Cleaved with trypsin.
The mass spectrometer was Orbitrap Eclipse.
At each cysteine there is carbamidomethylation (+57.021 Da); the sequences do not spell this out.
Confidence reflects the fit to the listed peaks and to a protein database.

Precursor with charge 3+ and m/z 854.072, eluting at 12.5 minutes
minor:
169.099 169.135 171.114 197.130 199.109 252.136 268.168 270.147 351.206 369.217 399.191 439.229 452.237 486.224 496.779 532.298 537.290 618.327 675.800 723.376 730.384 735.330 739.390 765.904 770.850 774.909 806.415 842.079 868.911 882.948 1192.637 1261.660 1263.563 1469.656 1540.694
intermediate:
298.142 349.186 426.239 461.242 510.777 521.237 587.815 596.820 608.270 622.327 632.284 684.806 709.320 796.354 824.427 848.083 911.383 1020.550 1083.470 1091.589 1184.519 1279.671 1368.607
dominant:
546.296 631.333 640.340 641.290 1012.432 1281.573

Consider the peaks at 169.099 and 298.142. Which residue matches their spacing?
Observed 129.043, residue mass 129.043, matched to glutamate (E).

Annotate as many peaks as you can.
641.29 → y13++
1281.57 → y13
631.33 → b13-H2O++
640.34 → b13++
1012.43 → y10
546.30 → b11++
587.82 → b12-H2O++
796.35 → y8
596.82 → b12++
848.08 → parent-H2O+++
824.43 → b8
510.78 → b10++
911.38 → y9
684.81 → y14++
1279.67 → b13
1083.47 → y11
461.24 → b9++
608.27 → y6
349.19 → y3
632.28 → y13-H2O++
298.14 → b3
426.24 → b4
1368.61 → y14
1091.59 → b11
709.32 → y7
1184.52 → y12
1020.55 → b10
521.24 → y5
723.38 → b7
1192.64 → b12
774.91 → b16++
1469.66 → y15
268.17 → internal-PVA
1263.56 → y13-H2O
868.91 → y18++
1261.66 → b13-H2O
399.19 → internal-PAET
882.95 → b18++
197.13 → internal-PV
169.14 → internal-PV-CO
675.80 → y14-H2O++
765.90 → b16-H2O++
169.10 → b2
739.39 → b15++
735.33 → y15++
199.11 → internal-TP
369.22 → internal-TPVA
537.29 → b11-H2O++
486.22 → internal-PTATD
1540.69 → y16
452.24 → b9-H2O++
770.85 → y16++
730.38 → b15-H2O++
270.15 → a3
171.11 → internal-VA
806.42 → b8-H2O

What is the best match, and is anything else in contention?
PAEKPAETPVATSPTATDSTSGDSSR 99%